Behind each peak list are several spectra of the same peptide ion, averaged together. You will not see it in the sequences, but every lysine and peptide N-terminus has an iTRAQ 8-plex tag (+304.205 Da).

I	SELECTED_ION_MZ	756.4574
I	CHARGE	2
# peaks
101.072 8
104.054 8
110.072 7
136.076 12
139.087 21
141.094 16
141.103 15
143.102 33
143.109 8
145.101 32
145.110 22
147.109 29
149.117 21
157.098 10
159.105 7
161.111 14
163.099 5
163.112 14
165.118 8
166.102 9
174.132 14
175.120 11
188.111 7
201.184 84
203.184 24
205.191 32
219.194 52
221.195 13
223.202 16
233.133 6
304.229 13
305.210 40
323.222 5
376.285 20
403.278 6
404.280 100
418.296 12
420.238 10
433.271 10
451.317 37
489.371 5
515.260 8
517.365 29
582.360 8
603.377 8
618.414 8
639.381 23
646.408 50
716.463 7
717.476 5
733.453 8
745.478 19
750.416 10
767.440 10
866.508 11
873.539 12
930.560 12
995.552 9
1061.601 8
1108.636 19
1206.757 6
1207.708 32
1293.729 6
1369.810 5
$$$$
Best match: VLEVQGMK
Probability correct: 99%
Theoretical neutral mass: 1510.9003 Da
Share of listed intensity explained: 40%
Bonds covered: 7 of 7
From protein: Pyruvate kinase II (pykA, P21599)
Residues: 138-145
Protein's organism: Escherichia coli
Residues whose order the peaks leave open: none
Matched peaks:
Imm-Q 101.072
Imm-M 104.054
tag ion 305.210
a1+ 376.285
b1+ 404.280
y1+ 451.317
a2+ 489.371
b2+ 517.365
y2+ 582.360
a3+ 618.414
y3+ 639.381
b3+ 646.408
a4+ 717.476
b4+ 745.478
y4-NH3+ 750.416
y4+ 767.440
y5+ 866.508
b5+ 873.539
b6+ 930.560
y6+ 995.552
b7+ 1061.601
y7+ 1108.636

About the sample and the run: This one is from Escherichia coli. Tandem mass spectra were obtained by HCD.